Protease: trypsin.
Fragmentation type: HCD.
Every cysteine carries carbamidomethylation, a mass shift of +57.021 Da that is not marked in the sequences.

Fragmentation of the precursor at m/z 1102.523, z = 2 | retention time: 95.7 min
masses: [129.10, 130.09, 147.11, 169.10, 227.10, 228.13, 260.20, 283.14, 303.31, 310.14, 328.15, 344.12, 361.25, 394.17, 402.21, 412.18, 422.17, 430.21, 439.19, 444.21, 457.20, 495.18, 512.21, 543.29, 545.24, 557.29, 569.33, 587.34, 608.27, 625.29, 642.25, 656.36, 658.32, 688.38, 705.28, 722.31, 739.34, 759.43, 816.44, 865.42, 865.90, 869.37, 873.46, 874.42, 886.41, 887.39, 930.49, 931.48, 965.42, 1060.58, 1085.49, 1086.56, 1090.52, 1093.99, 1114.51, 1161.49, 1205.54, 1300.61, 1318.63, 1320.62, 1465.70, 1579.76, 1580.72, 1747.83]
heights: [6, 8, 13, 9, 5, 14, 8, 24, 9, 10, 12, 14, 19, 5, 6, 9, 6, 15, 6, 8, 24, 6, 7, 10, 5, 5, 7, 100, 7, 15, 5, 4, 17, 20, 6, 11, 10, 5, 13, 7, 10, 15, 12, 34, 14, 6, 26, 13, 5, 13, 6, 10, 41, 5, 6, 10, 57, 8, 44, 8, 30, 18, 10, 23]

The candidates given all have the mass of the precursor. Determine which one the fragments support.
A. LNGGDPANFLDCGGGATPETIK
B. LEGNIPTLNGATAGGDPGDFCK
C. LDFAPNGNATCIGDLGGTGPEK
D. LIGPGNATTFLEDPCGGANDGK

Result: A, LNGGDPANFLDCGGGATPETIK.

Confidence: 99%
Peak labels:
* 129.10 = y(1)-H2O
* 130.09 = y(1)-NH3
* 147.11 = y(1)
* 169.10 = int(PA)
* 227.10 = int(PE)
* 228.13 = b(2)
* 260.20 = y(2)
* 283.14 = int(PAN)
* 310.14 = int(TPE-H2O)
* 328.15 = int(TPE)
* 344.12 = int(NGGD)
* 361.25 = y(3)
* 430.21 = int(PANF)
* 439.19 = b(5)-H2O
* 457.20 = b(5)
* 543.29 = int(PANFL)
* 569.33 = y(5)-H2O
* 587.34 = y(5)
* 608.27 = b(7)-NH3
* 625.29 = b(7)
* 658.32 = int(PANFLD)
* 688.38 = y(6)
* 722.31 = b(8)-NH3
* 739.34 = b(8)
* 759.43 = y(7)
* 816.44 = y(8)
* 865.42 = y(17)-H2O^2+
* 865.90 = y(17)-NH3^2+
* 869.37 = b(9)-NH3
* 873.46 = y(9)
* 874.42 = y(17)^2+
* 886.41 = b(9)
* 930.49 = y(10)
* 1090.52 = y(11)
* 1093.99 = prec-NH3^2+
* 1114.51 = b(11)
* 1205.54 = y(12)
* 1300.61 = y(13)-H2O
* 1318.63 = y(13)
* 1465.70 = y(14)
* 1747.83 = y(17)